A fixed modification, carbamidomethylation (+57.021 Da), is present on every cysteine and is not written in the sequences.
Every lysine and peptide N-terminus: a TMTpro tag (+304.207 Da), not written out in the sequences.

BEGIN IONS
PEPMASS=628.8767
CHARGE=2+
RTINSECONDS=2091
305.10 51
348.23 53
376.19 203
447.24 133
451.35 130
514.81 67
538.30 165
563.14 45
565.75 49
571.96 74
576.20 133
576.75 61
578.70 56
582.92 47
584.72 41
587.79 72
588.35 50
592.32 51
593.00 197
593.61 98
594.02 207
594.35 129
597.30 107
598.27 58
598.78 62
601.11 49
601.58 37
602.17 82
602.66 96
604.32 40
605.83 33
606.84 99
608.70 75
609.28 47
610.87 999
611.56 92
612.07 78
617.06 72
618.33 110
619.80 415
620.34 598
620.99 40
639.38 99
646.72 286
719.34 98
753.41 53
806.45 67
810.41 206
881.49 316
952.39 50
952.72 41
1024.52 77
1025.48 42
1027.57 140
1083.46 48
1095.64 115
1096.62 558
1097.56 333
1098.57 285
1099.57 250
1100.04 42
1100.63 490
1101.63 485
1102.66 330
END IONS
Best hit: AAGNTSK, 0.99
Chemical formula: C41[13C]14H95N11[15N]4O17
Matched intensity: 21%
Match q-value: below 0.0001
Organism: Streptomyces formicae
Measured neutral mass: 1255.739 Da
Peak labels: 348.23 (a1), 376.19 (b1), 447.24 (b2), 451.35 (y1), 538.30 (y2), 618.33 (b4), 619.80 (parent-H2O²⁺), 639.38 (y3), 719.34 (b5), 753.41 (y4), 806.45 (b6), 810.41 (y5), 881.49 (y6)

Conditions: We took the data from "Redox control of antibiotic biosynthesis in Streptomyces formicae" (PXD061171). Organism of origin: Streptomyces formicae. Sample details: material: whole-cell biomass; medium: SFM agar; time: 5 days growth. Digestion: trypsin. Acquisition details: instrument Orbitrap Eclipse, fragmentation CID. Low-resolution MS/MS; allow 0.5 m/z on fragment masses.